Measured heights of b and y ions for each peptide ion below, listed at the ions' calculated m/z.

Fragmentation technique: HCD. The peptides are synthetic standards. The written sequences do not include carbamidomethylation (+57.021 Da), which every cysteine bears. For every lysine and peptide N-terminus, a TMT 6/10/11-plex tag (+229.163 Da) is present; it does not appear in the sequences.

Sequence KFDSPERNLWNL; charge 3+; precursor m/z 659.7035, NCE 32
132.102 / 4 y1+, 246.145 / 8 y2+, 294.218 / 8 b1++, 367.752 / 4 b2++, 425.265 / 100 b3++, 468.781 / 9 b4++
581.829 / 8 b6++, 716.901 / 2 b8++, 773.443 / 8 b9++, 815.452 / 4 y6+, 849.523 / 4 b3+, 866.483 / 8 b10++
923.504 / 4 b11++, 1041.548 / 6 y8+, 1128.580 / 19 y9+

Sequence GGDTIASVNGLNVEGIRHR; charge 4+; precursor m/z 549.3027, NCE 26
175.119 / 19 y1+, 312.178 / 5 y2+, 319.696 / 5 y5++, 344.213 / 2 b2+, 384.217 / 2 y6++, 433.751 / 2 y7++
459.240 / 27 b3+, 468.279 / 1 y3+, 490.773 / 9 y8++, 547.315 / 7 y9++, 560.288 / 100 b4+, 575.826 / 50 y10++
617.666 / 2 y17+++, 632.847 / 74 y11++, 673.372 / 43 b5+, 682.381 / 16 y12++, 725.897 / 43 y13++, 744.409 / 20 b6+
761.416 / 41 y14++, 767.427 / 3 y6+, 831.441 / 11 b7+, 866.495 / 1 y7+, 954.506 / 1 y18++, 980.538 / 2 y8+

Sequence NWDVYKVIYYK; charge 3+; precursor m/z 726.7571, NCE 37
344.213 / 37 b1+, 376.276 / 100 y1+, 530.292 / 6 b2+, 539.339 / 30 y2+, 632.858 / 61 b6++, 636.410 / 18 y6++
645.319 / 66 b3+, 682.392 / 65 b7++, 702.402 / 54 y3+, 717.942 / 91 y7++, 738.934 / 43 b8++, 744.388 / 18 b4+
767.476 / 42 y8++, 815.486 / 49 y4+, 820.466 / 31 b9++, 824.989 / 17 y9++, 901.998 / 10 b10++, 914.555 / 35 y5+
918.029 / 16 y10++

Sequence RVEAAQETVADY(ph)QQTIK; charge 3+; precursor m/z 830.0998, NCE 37
193.639 / 2 b1++, 307.695 / 7 b3++, 343.213 / 3 b4++, 376.276 / 100 y1+, 378.732 / 5 b5++, 386.271 / 7 b1+
442.761 / 24 b6++, 485.340 / 3 b2+, 489.360 / 50 y2+, 507.283 / 55 b7++, 557.806 / 82 b8++, 590.407 / 69 y3+
607.341 / 34 b9++, 614.382 / 9 b3+, 642.859 / 20 b10++, 685.419 / 5 b4+, 700.373 / 65 b11++, 718.466 / 32 y4+
756.457 / 9 b5+, 821.887 / 8 b12++, 846.525 / 11 y5+, 884.515 / 8 b6+, 885.917 / 7 b13++, 949.946 / 3 b14++
1013.558 / 13 b7+, 1089.554 / 8 y6+, 1114.605 / 13 b8+, 1204.581 / 7 y7+, 1213.674 / 8 b9+, 1275.618 / 9 y8+
1284.711 / 6 b10+, 1374.687 / 1 y9+, 1399.738 / 9 b11+, 1642.768 / 2 b12+

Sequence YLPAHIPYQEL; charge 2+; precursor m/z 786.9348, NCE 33
132.102 / 5 y1+, 393.234 / 9 b1+, 406.237 / 50 b5++, 462.779 / 22 b6++, 506.318 / 33 b2+, 511.305 / 5 b7++
552.266 / 3 y4+, 592.837 / 7 b8++, 603.370 / 2 b3+, 649.319 / 56 y5+, 656.866 / 8 b9++, 674.407 / 35 b4+
721.388 / 11 b10++, 762.403 / 7 y6+, 811.466 / 100 b5+, 924.550 / 64 b6+, 1184.667 / 1 b8+

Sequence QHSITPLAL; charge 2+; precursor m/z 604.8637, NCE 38
132.102 / 20 y1+, 203.139 / 26 y2+, 316.223 / 7 y3+, 348.206 / 35 b4++, 358.229 / 37 b1+, 398.729 / 94 b5++
413.276 / 35 y4+, 447.256 / 100 b6++, 495.288 / 59 b2+, 503.798 / 15 b7++, 514.324 / 4 y5+, 582.320 / 100 b3+
695.404 / 67 b4+, 796.451 / 89 b5+, 893.504 / 2 b6+, 1006.588 / 7 b7+

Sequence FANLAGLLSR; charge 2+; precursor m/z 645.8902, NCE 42
175.119 / 92 y1+, 262.151 / 18 y2+, 375.235 / 12 y3+, 377.239 / 59 b1+, 448.276 / 32 b2+, 488.319 / 6 y4+
545.341 / 17 y5+, 562.319 / 78 b3+, 616.378 / 22 y6+, 675.403 / 50 b4+, 729.462 / 13 y7+, 746.440 / 27 b5+
803.461 / 100 b6+, 843.505 / 18 y8+, 914.542 / 32 y9+, 916.545 / 28 b7+, 1029.629 / 4 b8+

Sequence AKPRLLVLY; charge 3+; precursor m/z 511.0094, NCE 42
182.081 / 66 y1+, 295.165 / 28 y2+, 301.207 / 15 b1+, 329.736 / 31 b2++, 456.313 / 32 b4++, 512.855 / 25 b5++
569.397 / 100 b6++, 618.931 / 49 b7++, 658.465 / 7 b2+, 873.556 / 16 y7+

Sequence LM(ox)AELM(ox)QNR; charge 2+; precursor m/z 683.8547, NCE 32
175.119 / 63 y1+, 289.162 / 11 y2+, 343.254 / 100 b1+, 417.220 / 13 y3+, 490.290 / 24 b2+, 561.327 / 13 b3+
564.256 / 5 y4+, 677.340 / 34 y5+, 690.369 / 58 b4+, 803.453 / 45 b5+, 806.383 / 11 y6+, 877.420 / 24 y7+
950.489 / 24 b6+, 1024.455 / 21 y8+, 1078.547 / 11 b7+, 1192.590 / 11 b8+